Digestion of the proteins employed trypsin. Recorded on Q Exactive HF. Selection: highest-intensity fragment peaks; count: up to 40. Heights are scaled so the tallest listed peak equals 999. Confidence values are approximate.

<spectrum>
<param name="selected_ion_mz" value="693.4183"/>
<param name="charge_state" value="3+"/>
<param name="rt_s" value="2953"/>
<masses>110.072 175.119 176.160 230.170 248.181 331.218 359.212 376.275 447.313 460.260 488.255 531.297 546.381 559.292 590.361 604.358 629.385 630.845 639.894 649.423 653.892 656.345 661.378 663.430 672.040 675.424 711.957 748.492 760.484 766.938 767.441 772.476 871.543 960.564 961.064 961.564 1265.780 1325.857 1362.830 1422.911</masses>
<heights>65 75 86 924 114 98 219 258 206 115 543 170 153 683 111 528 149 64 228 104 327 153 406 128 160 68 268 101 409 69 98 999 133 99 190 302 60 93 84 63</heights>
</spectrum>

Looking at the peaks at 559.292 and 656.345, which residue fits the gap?
A gap of 97.053 fits proline (P), residue mass 97.053.

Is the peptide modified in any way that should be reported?
The answer is yes: a TMT 6/10/11-plex tag on the N-terminus, a TMT 6/10/11-plex tag on K7 and a TMT 6/10/11-plex tag on K13.

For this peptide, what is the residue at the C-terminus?
It is lysine (K).

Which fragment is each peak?
376.275	y1
447.313	y2
546.381	y3
675.424	y4
772.476	y5
871.543	y6
1325.857	y8
663.430	y8++
1422.911	y9
711.957	y9++
760.484	y10++
359.212	b1
488.255	b2
559.292	b3
656.345	b4
604.358	b7++
653.892	b8++
766.938	b10++
331.218	a1
460.260	a2
531.297	a3
649.423	internal-PPPK(+229.16)
748.492	internal-PPPK(+229.16)V
230.170	intact tag
767.441	b10++ M+1

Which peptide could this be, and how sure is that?
(+229.16)-EEAPPPK(+229.16)VPEVAK(+229.16), probability 99%

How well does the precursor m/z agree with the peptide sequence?
Error in ppm: -2.9 (calculated m/z 693.4203).